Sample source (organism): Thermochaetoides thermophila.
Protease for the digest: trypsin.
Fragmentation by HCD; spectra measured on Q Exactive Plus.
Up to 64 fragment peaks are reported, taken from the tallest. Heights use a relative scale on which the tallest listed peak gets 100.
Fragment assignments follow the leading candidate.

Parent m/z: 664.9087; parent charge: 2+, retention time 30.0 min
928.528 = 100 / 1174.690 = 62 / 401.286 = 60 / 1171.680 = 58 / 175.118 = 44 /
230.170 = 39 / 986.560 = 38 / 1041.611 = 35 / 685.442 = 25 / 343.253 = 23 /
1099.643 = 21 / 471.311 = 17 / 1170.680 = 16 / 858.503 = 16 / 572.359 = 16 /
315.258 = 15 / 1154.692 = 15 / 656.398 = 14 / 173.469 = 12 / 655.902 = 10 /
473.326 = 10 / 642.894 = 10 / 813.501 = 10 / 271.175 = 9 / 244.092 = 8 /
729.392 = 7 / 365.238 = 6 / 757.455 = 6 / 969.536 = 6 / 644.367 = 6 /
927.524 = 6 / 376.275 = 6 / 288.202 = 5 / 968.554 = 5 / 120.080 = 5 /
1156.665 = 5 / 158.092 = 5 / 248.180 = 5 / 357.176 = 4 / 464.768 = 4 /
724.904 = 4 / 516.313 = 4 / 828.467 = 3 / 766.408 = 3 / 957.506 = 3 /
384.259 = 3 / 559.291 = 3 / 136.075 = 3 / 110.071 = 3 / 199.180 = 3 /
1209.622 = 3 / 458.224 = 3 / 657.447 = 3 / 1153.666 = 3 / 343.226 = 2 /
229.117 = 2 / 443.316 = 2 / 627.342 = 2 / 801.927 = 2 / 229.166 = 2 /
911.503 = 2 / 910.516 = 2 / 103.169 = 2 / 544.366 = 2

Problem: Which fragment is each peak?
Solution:
158.092 → y1-NH3
175.118 → y1
229.117 → int(DL)
230.170 → intact tag
244.092 → int(QD)
271.175 → y2-NH3
288.202 → y2
315.258 → a1
343.253 → b1
357.176 → int(IQD)
384.259 → y3-NH3
401.286 → y3
443.316 → a2
458.224 → int(TIQD)
471.311 → b2
516.313 → y4
544.366 → a3
572.359 → b3
627.342 → y5-NH3
644.367 → y5
655.902 → precursor-H2O²⁺
656.398 → precursor-NH3²⁺
657.447 → a4
685.442 → b4
757.455 → y6
813.501 → b5
858.503 → y7
910.516 → b6-H2O
911.503 → b6-NH3
928.528 → b6
968.554 → y8-H2O
969.536 → y8-NH3
986.560 → y8
1041.611 → b7
1154.692 → b8

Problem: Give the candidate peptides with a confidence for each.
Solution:
1. [+229.1629]-LQTIQDLIR - 0.99

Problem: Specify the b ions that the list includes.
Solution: b1, b2, b3, b4, b5, b6, b7 and b8.